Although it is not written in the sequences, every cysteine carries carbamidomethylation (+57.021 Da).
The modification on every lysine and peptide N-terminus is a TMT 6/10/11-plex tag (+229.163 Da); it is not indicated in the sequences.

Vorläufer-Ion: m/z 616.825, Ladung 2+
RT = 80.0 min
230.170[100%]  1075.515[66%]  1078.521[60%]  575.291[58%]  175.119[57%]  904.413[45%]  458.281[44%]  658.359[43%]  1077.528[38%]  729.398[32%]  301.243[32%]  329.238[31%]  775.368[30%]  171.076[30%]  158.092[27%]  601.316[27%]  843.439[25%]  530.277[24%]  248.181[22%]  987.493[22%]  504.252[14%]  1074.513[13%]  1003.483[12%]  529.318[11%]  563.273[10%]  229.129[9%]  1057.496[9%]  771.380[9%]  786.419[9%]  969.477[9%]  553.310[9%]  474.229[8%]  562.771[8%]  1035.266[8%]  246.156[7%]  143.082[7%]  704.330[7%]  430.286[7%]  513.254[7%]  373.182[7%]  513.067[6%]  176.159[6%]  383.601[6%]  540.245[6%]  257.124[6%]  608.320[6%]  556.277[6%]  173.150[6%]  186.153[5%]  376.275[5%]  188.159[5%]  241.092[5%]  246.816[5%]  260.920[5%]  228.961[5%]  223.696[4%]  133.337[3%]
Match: VEAEAGGSGAR
Est. probability: 0.99
Lower-ranked matches: nothing close
PTMs: only the fixed ones
Molecular formula: C47[13C]4H86N15[15N]O19
Monoisotopic mass: 1231.6360 Da
Matched intensity: 58%
Bonds covered: 9 of 10
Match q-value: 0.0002
From protein: TSC22 domain family protein 4 (TSC22D4, Q9Y3Q8)
Position in protein: 218-228
Protein's organism: Homo sapiens
Neutral mass: 1231.635 Da
Peak annotations: 230.170: cleaved tag | 575.291: y7 | 175.119: y1 | 904.413: y10 | 458.281: b2 | 658.359: b4 | 729.398: b5 | 301.243: a1 | 329.238: b1 | 775.368: y9 | 158.092: y1-17 | 843.439: b7 | 987.493: b9 | 504.252: y6 | 529.318: b3 | 229.129: y2-17 | 786.419: b6 | 969.477: b9-18 | 246.156: y2 | 704.330: y8 | 430.286: a2 | 373.182: y4-17

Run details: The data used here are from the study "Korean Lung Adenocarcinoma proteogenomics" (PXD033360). The sample comes from Homo sapiens. Experimental condition: material: lung tissue; clinical group: never-smoker lung adenocarcinoma without EGFR or ALK alteration; extract: tryptic peptides, high-pH reversed-phase fraction, global proteome; fraction: 10. Digestion protease: trypsin. MS instrument: Q Exactive | fragmentation: HCD.